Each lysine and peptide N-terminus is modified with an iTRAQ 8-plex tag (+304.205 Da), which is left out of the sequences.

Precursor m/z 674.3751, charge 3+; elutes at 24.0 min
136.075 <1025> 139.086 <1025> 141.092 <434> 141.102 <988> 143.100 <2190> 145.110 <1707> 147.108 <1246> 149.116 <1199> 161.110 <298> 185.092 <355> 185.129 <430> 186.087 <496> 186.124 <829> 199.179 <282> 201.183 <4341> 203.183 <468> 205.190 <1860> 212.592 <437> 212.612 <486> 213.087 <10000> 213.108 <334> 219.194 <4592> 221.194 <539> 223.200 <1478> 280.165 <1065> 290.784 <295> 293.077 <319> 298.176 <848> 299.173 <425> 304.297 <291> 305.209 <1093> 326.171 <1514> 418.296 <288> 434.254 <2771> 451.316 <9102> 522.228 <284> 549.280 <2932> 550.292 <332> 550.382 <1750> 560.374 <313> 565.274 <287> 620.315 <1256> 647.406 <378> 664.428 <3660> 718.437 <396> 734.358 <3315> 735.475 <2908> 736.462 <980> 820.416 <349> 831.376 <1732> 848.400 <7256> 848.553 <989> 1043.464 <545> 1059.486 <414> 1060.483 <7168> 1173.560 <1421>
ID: EDANNPDILANVK (0.99)
Modifications: only the fixed ones
Monoisotopic mass: 2020.1050 Da
Error: -0.8 ppm
Cleavages seen: 10 of 12
Order not fixed by the main ion series: P6-D7, L9-A10
Ions assigned:
ion	m/z
internal PD-CO	185.09
internal LA	185.13
internal AN	186.09
internal PD	213.09
whole tag	305.21
internal PDI	326.17
b1	434.25
y1	451.32
b2	549.28
y2	550.38
b3	620.32
y3-NH3	647.41
y3	664.43
y4-NH3	718.44
b4	734.36
b5-NH3	831.38
b5	848.40
y5	848.55
b7-NH3	1043.46
b7	1060.48
b8	1173.56

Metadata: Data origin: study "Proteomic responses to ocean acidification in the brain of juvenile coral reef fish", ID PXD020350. Sample organism: Acanthochromis polyacanthus. Sample conditions: material: whole brain; time: juvenile, 5 weeks old; extract: protein, tryptic peptides, SCX fractionated; mixed channels: control and elevated CO2 (short-term, long-term, inter-generational) for sensitive and tolerant parental phenotypes. enzyme=trypsin. The experiment used Q Exactive HF as its mass spectrometer.